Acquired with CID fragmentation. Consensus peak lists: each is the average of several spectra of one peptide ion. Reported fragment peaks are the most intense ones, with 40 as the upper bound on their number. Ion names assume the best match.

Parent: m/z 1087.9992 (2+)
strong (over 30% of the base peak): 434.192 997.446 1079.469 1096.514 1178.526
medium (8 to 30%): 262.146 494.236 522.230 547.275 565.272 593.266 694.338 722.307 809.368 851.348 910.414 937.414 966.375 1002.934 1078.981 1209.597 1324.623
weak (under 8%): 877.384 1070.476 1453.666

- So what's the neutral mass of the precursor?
  A neutral mass of 2173.984 Da follows from (m/z − 1.00728) × 2.

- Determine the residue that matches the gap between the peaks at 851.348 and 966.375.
  The residue mass of aspartate (D) is 115.027, which matches the gap of 115.027.

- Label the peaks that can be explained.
  997.446  y9
1079.469  p-H2O²⁺ isotope
1178.526  b11
434.192  y4
1096.514  y10
910.414  y8
593.266  b6
694.338  y6
809.368  y7
722.307  b7
522.230  b5
494.236  a5
851.348  b8
1002.934  y18²⁺
547.275  y5
966.375  b9
1078.981  p-H2O²⁺
565.272  a6
937.414  y17²⁺
1324.623  y12
1209.597  y11
262.146  y2
1453.666  y13

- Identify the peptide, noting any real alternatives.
  * GIMGYAEEDLVSTDFLGDSR, probability 0.99

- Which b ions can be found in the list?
  b5, b6, b7, b8, b9 and b11.

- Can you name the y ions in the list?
  y2, y4, y5, y6, y7, y8, y9, y10, y11, y12, y13, y17 and y18.

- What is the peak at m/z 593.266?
  The peak at m/z 593.266 comes from b6, that is, the first 6 residues (GIMGYA), charge 1+.